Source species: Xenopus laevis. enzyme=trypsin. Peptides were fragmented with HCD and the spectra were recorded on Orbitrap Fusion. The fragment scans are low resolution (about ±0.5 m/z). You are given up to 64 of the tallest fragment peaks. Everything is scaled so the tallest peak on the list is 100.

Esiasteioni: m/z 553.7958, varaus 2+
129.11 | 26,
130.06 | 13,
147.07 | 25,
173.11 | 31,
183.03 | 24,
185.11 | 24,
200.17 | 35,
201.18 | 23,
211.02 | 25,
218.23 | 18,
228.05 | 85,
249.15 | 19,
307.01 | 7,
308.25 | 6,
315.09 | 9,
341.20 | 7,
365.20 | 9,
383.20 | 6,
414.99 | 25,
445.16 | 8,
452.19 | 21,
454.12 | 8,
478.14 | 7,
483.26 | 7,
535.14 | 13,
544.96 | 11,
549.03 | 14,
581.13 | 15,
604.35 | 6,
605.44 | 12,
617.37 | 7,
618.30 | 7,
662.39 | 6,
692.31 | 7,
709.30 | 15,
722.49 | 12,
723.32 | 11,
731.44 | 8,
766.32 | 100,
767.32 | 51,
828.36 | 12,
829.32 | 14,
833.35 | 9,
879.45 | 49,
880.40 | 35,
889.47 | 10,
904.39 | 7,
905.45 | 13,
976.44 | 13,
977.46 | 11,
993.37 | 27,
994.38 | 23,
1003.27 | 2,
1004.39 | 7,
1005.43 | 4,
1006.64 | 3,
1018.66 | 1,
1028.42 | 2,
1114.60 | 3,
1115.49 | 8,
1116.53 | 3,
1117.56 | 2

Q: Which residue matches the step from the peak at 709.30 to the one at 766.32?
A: The spacing comes out at 57.02. That corresponds to glycine (G), residue mass 57.02.

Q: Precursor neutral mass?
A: From (m/z − 1.00728) × 2 we get 1105.577 Da.

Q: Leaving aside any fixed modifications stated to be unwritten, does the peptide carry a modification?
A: Modifications to report: none.

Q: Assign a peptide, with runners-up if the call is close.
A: INIGQEYAAK - confident, 99%

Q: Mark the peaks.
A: y1-H2O 129.11, y1 147.07, a2 200.17, b2-NH3 211.02, y2 218.23, b2 228.05, b3 341.20, y4 452.19, precursor-H2O++ 544.96, y5 581.13, y6-NH3 692.31, y6 709.30, y7 766.32, y7 iso1 767.32, y8 879.45, y8 iso1 880.40, b8 889.47, y9-NH3 976.44, y9 993.37